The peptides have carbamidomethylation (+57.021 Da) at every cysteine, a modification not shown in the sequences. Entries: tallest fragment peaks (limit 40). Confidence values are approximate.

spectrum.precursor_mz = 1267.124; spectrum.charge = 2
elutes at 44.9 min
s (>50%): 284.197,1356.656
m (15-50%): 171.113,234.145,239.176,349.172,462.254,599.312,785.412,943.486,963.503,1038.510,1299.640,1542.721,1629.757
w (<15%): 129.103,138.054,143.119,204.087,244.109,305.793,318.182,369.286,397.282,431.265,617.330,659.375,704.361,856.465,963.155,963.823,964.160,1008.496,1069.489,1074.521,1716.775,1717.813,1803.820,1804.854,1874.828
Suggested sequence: GLLIFDASSSWGPQMSASVHLDSK
Estimated probability: 99%
Mods: none
Chemical formula: C112H173N29O36S
Monoisotopic mass: 2532.2319 Da
Share of listed intensity explained: 73%
Backbone bonds with an ion: 18 of 23
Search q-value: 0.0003
Source protein: Apolipoprotein B-100 (APOB, P04114)
Taxon: Homo sapiens
Neutral mass: 2532.233 Da
Peak annotations:
- 129.10: y1-H2O
- 143.12: a2
- 171.11: b2
- 234.15: y2
- 244.11: int(WG)
- 284.20: b3
- 349.17: y3
- 369.29: a4
- 397.28: b4
- 462.25: y4
- 599.31: y5
- 659.38: b6
- 785.41: y7
- 856.47: y8
- 943.49: y9
- 1074.52: y10
- 1299.64: y12
- 1356.66: y13
- 1542.72: y14
- 1629.76: y15
- 1716.78: y16
- 1803.82: y17

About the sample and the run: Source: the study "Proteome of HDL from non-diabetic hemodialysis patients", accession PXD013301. Sample species: Homo sapiens. Recorded for this sample: material: HDL from plasma; clinical group: hemodialysis, non-diabetic. Cleaved with trypsin. The spectra were recorded on Q Exactive.